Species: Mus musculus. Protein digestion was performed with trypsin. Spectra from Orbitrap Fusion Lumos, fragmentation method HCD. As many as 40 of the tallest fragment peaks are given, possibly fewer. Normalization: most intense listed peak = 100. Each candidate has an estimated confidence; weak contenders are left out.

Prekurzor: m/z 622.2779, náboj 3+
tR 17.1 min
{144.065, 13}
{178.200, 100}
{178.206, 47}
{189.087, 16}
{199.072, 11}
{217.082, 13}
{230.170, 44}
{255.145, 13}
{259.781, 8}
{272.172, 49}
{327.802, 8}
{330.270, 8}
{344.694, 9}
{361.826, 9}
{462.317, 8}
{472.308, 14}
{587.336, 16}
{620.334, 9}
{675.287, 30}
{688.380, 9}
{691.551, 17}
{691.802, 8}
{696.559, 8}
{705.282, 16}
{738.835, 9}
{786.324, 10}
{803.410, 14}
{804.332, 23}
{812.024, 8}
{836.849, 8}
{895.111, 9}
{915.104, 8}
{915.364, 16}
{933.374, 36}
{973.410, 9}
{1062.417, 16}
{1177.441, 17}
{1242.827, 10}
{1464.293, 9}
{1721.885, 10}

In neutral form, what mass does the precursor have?
Subtract 1.00728 from the m/z and multiply the result by 3: 1863.812 Da.

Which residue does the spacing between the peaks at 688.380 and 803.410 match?
Taking the difference yields 115.030, in agreement with aspartate (D), residue mass 115.027.

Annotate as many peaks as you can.
ion	m/z
y2	272.172
whole tag	230.170
y7	933.374
y5	675.287
y6	804.332
y9	1177.441
y7-H2O	915.364
y8	1062.417
internal NK(+229.16)D	587.336
a2	189.087
internal NK(+229.16)	472.308
b5	803.410
y2-NH3	255.145
b2	217.082
b2-H2O	199.072
y6-H2O	786.324
b4	688.380
b4++	344.694
b12-H2O++	836.849

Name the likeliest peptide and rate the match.
DTNK(+229.16)DEEEC(+57.02)NEPR (prob. 0.99)

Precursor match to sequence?
The expected m/z is 622.2775, making the error +0.6 ppm.

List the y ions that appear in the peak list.
y2, y5, y6, y7, y8 and y9.